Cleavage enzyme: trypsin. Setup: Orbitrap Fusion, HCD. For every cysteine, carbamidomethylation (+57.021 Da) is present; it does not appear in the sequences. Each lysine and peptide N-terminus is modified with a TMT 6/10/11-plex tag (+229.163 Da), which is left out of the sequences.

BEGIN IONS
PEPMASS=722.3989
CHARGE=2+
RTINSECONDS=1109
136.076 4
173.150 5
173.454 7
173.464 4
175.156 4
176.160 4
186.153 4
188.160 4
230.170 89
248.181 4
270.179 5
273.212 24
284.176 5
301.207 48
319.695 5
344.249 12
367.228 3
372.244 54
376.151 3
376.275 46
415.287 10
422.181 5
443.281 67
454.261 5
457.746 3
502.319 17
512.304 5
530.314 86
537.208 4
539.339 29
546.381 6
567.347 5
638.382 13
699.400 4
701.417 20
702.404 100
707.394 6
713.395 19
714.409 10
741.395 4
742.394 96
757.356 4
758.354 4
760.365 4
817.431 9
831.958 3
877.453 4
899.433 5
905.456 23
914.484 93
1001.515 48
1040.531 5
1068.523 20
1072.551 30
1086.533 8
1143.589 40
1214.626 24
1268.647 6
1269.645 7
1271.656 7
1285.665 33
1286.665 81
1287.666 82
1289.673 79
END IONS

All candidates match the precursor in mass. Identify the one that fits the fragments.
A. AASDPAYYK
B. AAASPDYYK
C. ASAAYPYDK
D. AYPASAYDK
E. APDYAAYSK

B - AAASPDYYK. The b and y ions that match come to 10 for A, 16 for B, 7 for C, 4 for D and 4 for E.

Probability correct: 99%
Peak labels:
m/z 702.40: y3+
m/z 742.39: b6+
m/z 914.48: y5+
m/z 230.17: whole tag
m/z 530.31: b4+
m/z 443.28: b3+
m/z 372.24: b2+
m/z 301.21: b1+
m/z 1001.52: y6+
m/z 376.28: y1+
m/z 1143.59: y8+
m/z 1072.55: y7+
m/z 539.34: y2+
m/z 273.21: a1+
m/z 905.46: b7+
m/z 1068.52: b8+
m/z 713.40: p-H2O++
m/z 502.32: a4+
m/z 344.25: a2+
m/z 415.29: a3+
m/z 817.43: y4+
m/z 1040.53: a8+
m/z 512.30: b4-H2O+
m/z 136.08: Y immonium
m/z 376.15: int(PDY)
m/z 457.75: y5++
Another precursor seems to contribute: HSLALGSATEDKDSMETDDCSR (4+), giving y3+ 422.18, b2+ 454.26, y4+ 537.21, b3+ 567.35, b4+ 638.38